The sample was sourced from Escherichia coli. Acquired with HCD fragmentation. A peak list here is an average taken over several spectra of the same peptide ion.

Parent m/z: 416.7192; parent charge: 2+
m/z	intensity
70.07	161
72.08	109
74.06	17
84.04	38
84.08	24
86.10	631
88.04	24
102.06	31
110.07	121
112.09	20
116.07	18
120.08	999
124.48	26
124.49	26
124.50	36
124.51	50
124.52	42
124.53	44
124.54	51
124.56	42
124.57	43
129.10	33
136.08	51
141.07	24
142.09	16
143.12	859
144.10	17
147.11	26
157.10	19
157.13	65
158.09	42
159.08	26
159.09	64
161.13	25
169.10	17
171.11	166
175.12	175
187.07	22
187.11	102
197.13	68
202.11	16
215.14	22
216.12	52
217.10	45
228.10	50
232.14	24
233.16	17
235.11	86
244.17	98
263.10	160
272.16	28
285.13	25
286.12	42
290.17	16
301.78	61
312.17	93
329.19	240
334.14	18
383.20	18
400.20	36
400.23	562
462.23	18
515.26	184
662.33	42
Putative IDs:
* GLFDAPGR - firm, 99%
Chemical formula: C37H57N11O11; Monoisotopic mass: 831.4239 Da; Bonds covered: 6 of 7; Source protein: Thiol:disulfide interchange protein DsbD (dsbD, P36655)
Fragment annotation:
70.07	161	immonium P
72.08	109	n/a
74.06	17	n/a
84.04	38	n/a
84.08	24	n/a
86.10	631	immonium L/I
88.04	24	immonium D
102.06	31	n/a
110.07	121	n/a
112.09	20	immonium R-NH3
116.07	18	n/a
120.08	999	immonium F
124.48	26	n/a
124.49	26	n/a
124.50	36	n/a
124.51	50	n/a
124.52	42	n/a
124.53	44	n/a
124.54	51	n/a
124.56	42	n/a
124.57	43	n/a
129.10	33	n/a
136.08	51	n/a
141.07	24	n/a
142.09	16	n/a
143.12	859	a2
144.10	17	n/a
147.11	26	n/a
157.10	19	n/a
157.13	65	n/a
158.09	42	y1-NH3
159.08	26	internal-DA-CO
159.09	64	n/a
161.13	25	n/a
169.10	17	internal-AP
171.11	166	b2
175.12	175	y1
187.07	22	internal-DA
187.11	102	n/a
197.13	68	n/a
202.11	16	n/a
215.14	22	n/a
216.12	52	n/a
217.10	45	n/a
228.10	50	n/a
232.14	24	y2
233.16	17	n/a
235.11	86	internal-FD-CO
244.17	98	n/a
263.10	160	internal-FD
272.16	28	n/a
285.13	25	n/a
286.12	42	n/a
290.17	16	n/a
301.78	61	n/a
312.17	93	y3-NH3
329.19	240	y3
334.14	18	internal-FDA
383.20	18	y4-NH3
400.20	36	n/a
400.23	562	y4
462.23	18	n/a
515.26	184	y5
662.33	42	y6